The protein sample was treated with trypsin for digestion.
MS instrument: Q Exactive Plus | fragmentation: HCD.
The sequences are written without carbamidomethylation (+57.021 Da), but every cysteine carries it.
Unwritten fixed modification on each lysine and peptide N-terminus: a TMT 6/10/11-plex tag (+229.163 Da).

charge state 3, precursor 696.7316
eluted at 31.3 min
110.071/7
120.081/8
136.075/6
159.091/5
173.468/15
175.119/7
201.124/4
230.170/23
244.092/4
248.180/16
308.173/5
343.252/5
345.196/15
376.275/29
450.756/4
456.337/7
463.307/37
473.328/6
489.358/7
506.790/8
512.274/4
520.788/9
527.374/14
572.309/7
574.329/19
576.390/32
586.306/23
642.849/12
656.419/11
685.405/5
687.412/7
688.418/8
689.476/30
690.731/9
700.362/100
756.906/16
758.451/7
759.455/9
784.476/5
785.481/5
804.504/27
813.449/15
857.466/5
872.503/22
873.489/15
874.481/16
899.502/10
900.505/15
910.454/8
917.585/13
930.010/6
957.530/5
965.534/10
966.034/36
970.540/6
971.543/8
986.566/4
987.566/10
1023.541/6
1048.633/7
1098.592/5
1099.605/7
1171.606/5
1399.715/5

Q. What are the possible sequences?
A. DNRPSQLMIDILSK [99%]

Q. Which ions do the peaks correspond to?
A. {"internal-LS": 201.124, "whole tag": 230.170, "b3^2+": 308.173, "b1": 345.196, "y1": 376.275, "y2": 463.307, "b7-NH3^2+": 512.274, "b7^2+": 520.788, "y3": 576.390, "b8^2+": 586.306, "b9^2+": 642.849, "y4": 689.476, "prec-H2O^3+": 690.731, "b10^2+": 700.362, "b11^2+": 756.906, "y5": 804.504, "b12^2+": 813.449, "y13^2+": 872.503, "b6-NH3": 910.454, "y6": 917.585, "b7-NH3": 1023.541, "y7": 1048.633, "b8": 1171.606, "b10": 1399.715}

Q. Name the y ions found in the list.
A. y1, y2, y3, y4, y5, y6, y7 and y13.

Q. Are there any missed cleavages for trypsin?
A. There are none.